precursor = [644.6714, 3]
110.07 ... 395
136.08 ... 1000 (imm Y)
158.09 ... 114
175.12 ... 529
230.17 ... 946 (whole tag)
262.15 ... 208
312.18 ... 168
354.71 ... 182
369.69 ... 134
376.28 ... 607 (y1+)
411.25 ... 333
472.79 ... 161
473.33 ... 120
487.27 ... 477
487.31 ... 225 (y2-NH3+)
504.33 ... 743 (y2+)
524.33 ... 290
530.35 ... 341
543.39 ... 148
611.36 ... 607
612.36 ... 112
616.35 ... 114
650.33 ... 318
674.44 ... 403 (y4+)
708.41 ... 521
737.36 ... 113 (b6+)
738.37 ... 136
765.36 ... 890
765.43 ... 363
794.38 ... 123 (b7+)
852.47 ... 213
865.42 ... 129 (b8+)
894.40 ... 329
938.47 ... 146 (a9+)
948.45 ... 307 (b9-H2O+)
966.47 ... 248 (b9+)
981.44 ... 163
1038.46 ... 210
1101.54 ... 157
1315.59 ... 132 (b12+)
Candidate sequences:
  RPQPEEGATYEGIQK[TMT6plex] 99%
Precursor mass error: -1.4 ppm
Matched intensity: 40%
Cleavages seen: 8 of 14
From protein: Cytosolic 10-formyltetrahydrofolate dehydrogenase (Aldh1l1, Q8R0Y6)
Position in protein: 191-205
Order taken from the database: R1-E6, Y10-E11

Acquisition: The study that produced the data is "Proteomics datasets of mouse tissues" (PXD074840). Organism of origin: Mus musculus. Tissue lysis in RIPA, acetone precipitation, trypsin digestion, TMT11plex labelling, ZIC-HILIC glycopeptide enrichment; Vanquish Neo nanoLC, Orbitrap Exploris 240, DDA stepped HCD. Sample conditions: strain: C57BL/6N; sex: male and female mixed in TMT set. Digestion of the proteins employed trypsin. Which instrument and fragmentation? Orbitrap Exploris 240 and HCD.